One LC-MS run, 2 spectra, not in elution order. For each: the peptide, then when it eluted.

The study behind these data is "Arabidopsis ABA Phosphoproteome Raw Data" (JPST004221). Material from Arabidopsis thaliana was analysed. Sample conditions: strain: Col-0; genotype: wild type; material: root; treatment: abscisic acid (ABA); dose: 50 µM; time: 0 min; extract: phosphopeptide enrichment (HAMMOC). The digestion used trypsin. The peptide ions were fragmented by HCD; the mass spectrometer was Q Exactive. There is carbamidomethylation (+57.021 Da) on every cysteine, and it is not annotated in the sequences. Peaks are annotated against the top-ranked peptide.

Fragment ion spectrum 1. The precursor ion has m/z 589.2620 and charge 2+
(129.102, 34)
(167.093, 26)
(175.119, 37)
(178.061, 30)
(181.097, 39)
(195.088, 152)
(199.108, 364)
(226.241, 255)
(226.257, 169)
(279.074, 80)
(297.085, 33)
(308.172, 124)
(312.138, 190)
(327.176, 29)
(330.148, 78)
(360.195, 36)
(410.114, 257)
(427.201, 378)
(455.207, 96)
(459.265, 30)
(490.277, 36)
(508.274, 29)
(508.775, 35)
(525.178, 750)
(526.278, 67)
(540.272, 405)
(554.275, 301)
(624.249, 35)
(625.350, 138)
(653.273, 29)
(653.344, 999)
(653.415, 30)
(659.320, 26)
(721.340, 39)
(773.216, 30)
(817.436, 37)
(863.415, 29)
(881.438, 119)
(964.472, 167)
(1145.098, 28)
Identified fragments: 297.085 y2+, 525.178 y4+, 624.249 y5+, 195.088 b2+, 308.172 b3+, 455.207 b4+, 554.275 b5+, 653.344 b6+, 327.176 b6++, 881.438 b8+, 199.108 y2-H3PO4+, 279.074 y2-H2O+, 330.148 y3-H3PO4+, 410.114 y3-H2O+, 427.201 y4-H3PO4+, 490.277 b5-CH4SO+, 817.436 b8-CH4SO+, 964.472 b9-H3PO4+, 167.093 a2+, 526.278 a5+, 625.350 a6+, 540.272 precursor-H3PO4++, 360.195 LM(+15.99)V internal, 459.265 LM(+15.99)VV internal
Peptide call: GHLM(+15.99)VVPMT(+79.97)P
Est. probability: 0.99
RT: 78.1 min

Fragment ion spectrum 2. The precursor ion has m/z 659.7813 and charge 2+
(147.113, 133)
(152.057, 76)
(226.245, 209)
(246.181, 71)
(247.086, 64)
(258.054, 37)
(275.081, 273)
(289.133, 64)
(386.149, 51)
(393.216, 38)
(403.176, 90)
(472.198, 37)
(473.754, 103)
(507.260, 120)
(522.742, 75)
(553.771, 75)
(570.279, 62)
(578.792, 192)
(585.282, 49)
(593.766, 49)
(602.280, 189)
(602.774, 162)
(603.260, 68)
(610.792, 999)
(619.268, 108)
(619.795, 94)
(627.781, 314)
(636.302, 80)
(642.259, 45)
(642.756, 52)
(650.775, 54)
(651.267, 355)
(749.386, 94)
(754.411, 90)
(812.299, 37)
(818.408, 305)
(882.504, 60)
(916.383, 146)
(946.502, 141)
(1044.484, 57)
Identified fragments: 147.113 y1+, 246.181 y2+, 393.216 y3+, 507.260 y4+, 636.302 y5+, 749.386 y6+, 916.383 y7+, 1044.484 y8+, 522.742 y8++, 275.081 b2+, 403.176 b3+, 812.299 b6+, 818.408 y7-H3PO4+, 946.502 y8-H3PO4+, 473.754 y8-H3PO4++, 553.771 y9-H3PO4++, 258.054 b2-NH3+, 386.149 b3-NH3+, 472.198 b4-H3PO4+, 585.282 b5-H3PO4+, 247.086 a2+, 610.792 precursor-H3PO4++, 627.781 precursor-CH4SO++, 650.775 precursor-H2O++, 651.267 precursor-NH3++, 289.133 CK internal
Peptide call: NCKS(+79.97)LENM(+15.99)VK
Est. probability: 0.99
RT: 24.3 min